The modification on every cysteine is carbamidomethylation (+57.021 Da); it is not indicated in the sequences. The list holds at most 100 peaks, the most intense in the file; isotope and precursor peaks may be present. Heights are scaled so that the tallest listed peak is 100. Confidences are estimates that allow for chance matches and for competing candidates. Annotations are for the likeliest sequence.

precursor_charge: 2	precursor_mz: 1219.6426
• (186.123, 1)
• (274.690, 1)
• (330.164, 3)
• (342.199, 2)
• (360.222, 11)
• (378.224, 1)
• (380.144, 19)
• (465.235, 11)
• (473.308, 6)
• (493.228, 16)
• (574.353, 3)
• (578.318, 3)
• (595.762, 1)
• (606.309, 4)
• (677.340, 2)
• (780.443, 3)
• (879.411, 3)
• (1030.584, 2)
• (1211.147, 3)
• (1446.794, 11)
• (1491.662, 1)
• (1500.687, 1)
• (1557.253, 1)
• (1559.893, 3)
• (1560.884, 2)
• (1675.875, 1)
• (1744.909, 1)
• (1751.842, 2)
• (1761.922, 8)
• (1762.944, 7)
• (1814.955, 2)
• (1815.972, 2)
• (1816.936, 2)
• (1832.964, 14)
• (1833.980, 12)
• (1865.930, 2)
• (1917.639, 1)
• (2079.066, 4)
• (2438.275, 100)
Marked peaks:
2438.275 → precursor
380.144 → b3
493.228 → b4
1832.964 → y17
1833.980 → y17 iso1
1446.794 → y13
465.235 → a4
360.222 → y3
1761.922 → y16
473.308 → y4
2079.066 → b19
606.309 → b5
879.411 → b8
1211.147 → precursor-NH3^2
578.318 → a5
574.353 → y5
780.443 → y14^2
1559.893 → y14
330.164 → internal-TDL
1751.842 → b16
1560.884 → y14 iso1
1814.955 → y17-H2O
342.199 → internal-DLI
1815.972 → y17-H2O iso1
677.340 → b6
1744.909 → y16-NH3
Top candidate: YTDLIASDISTNVSRDLTLNVK
Match probability: 0.90
Modifications: none | Precursor error: +0.3 ppm | Intensity explained: 91% | Cleavages seen: 10 of 21 | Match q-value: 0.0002 | Source protein: Uncharacterized protein (NVIE_016740, A0A060HS03) | Protein's organism: Nitrososphaera viennensis | Stretches of unproven order: Y1-D3, S7-D8, S10-D16, N20-K22

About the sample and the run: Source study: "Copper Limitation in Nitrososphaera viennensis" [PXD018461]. Source species: Nitrososphaera viennensis EN76. Sample conditions: strain: EN76; material: cells; treatment: copper limitation (TETA chelator); time: 13 days; extract: TRIzol protein extract. Protease used: trypsin. Acquisition instrument: Q Exactive Plus. These are deconvoluted peaks, so an ion of higher charge, the precursor included, can appear at its 1+ m/z.